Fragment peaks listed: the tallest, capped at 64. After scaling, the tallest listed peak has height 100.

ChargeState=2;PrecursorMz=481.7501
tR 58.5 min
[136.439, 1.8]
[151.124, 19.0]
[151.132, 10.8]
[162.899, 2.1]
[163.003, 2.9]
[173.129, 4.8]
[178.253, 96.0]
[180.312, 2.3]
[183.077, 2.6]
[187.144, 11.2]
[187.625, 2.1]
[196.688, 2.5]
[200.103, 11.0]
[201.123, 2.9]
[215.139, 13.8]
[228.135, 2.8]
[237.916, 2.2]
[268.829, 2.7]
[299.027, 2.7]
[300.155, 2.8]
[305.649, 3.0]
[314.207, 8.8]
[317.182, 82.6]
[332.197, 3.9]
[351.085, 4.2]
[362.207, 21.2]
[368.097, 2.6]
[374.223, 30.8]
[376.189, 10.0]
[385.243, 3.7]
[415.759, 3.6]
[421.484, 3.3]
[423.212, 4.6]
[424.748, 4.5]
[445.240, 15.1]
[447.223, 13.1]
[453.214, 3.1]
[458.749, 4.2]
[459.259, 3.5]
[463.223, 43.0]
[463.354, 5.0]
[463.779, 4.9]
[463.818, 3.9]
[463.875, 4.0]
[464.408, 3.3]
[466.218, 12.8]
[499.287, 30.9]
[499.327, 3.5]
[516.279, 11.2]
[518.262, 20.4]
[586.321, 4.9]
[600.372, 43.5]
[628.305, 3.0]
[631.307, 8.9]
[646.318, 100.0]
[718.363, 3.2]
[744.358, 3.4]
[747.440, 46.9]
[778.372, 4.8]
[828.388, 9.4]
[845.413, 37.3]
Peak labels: b6 = 646.318, y3 = 317.182, b8 = 845.413, b5 = 518.262, y4 = 445.240, b4 = 447.223, y5 = 516.279, int. LFD = 376.189, b8-17 = 828.388, y6 = 631.307, y7 = 778.372, b3 = 332.197, b6-18 = 628.305, y2-18 = 228.135, y3-17 = 300.155
Interpretation: ALFDAQAQV
Confidence in the match: 99%
PTMs: none
Elemental formula: C43H67N11O14
Precursor mass error: -1.3 ppm
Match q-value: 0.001
Taxon: Homo sapiens
Observed mass: 961.486 Da
Order not fixed by the main ion series: A1-L2, A7-Q8

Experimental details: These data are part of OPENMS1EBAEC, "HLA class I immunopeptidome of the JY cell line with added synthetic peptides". Sample source (organism): Homo sapiens. Experimental condition: strain: JY cell line. These are peptides measured without any protease digest. How were the ions fragmented? By CID.